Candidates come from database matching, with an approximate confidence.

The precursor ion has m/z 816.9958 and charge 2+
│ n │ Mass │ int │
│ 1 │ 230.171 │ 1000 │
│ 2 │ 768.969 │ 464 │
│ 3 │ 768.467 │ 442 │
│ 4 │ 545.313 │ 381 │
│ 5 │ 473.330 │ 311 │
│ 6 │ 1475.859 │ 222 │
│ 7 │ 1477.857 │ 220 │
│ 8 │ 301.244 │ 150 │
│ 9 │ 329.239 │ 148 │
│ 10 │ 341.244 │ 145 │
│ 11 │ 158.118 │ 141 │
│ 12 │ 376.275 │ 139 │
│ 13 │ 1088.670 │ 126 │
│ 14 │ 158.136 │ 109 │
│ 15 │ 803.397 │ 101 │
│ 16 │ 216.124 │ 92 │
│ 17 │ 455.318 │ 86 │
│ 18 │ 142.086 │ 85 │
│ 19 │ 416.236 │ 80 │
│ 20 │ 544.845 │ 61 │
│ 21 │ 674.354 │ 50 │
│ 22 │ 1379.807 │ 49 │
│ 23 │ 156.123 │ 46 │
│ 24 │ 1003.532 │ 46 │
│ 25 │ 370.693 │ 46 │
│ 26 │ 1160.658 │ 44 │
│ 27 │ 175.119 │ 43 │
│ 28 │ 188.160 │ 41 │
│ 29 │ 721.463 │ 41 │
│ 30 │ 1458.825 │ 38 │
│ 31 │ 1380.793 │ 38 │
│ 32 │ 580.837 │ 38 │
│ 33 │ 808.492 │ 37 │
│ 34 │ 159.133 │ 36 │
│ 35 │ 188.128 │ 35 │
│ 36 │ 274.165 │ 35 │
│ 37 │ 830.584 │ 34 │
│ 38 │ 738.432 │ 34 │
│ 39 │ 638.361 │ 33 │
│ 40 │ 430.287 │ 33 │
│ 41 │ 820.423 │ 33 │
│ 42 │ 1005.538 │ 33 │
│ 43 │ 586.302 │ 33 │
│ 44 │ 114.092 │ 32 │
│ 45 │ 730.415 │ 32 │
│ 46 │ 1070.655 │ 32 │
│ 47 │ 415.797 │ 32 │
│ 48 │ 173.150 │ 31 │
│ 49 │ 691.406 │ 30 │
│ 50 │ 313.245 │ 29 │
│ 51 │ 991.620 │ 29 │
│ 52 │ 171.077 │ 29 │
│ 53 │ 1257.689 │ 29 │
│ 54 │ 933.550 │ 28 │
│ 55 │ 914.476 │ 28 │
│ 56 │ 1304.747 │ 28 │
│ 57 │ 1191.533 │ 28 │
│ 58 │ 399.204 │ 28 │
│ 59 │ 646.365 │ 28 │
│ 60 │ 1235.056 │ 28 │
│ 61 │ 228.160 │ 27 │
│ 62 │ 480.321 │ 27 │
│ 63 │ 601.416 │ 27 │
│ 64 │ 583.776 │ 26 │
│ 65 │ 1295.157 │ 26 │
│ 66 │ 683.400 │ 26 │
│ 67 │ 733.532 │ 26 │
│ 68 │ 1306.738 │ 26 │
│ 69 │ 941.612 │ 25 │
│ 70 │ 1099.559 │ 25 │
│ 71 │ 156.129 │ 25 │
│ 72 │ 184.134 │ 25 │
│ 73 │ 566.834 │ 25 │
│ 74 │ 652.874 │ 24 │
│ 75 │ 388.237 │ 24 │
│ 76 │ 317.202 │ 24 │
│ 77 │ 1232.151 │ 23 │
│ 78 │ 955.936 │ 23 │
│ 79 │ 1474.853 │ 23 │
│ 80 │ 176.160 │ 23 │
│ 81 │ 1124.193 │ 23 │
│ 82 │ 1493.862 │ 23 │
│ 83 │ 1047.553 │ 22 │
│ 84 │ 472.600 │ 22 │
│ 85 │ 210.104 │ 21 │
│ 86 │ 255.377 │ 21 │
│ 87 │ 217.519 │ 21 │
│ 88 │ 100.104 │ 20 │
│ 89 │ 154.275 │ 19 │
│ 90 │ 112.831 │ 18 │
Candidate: [+229.1629]-VTDEEK[+229.1629]PK[+229.1629]
Estimated confidence: 0.99
Elemental formula: C64[13C]12H128N13[15N]3O22 | Monoisotopic mass: 1631.9703 Da | Precursor error: +4.1 ppm | Share of listed intensity explained: 43% | Cleavages seen: 7 of 7 | Protein: E3 ubiquitin-protein ligase UBR4 (Ubr4, A2AN08) | Position in protein: 1775-1782 | Taxon: Mus musculus
Fragment assignments:
  230.171 tag ion
  301.244 a1
  329.239 b1
  376.275 y1
  430.287 b2
  455.318 y2-H2O
  473.330 y2
  480.321 y4(2+)
  544.845 y5(2+)
  545.313 b3
  580.837 b6(2+)
  646.365 a4
  652.874 y7(2+)
  674.354 b4
  803.397 b5
  830.584 y3
  941.612 y4-H2O
  1070.655 y5-H2O
  1088.670 y5
  1160.658 b6
  1304.747 y7

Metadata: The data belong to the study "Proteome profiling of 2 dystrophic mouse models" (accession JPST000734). The sample analysed here came from Mus musculus. Recorded for this sample: strain: C57BL/6 background; material: tibialis anterior muscle; health: mixed: healthy and Duchenne muscular dystrophy models; time: 16 weeks of age; multiplexed genotypes: wild type, mdx, mdx52 (3 mice each); fraction: IEF fraction 65. enzyme=trypsin. These are HCD spectra acquired on Q Exactive.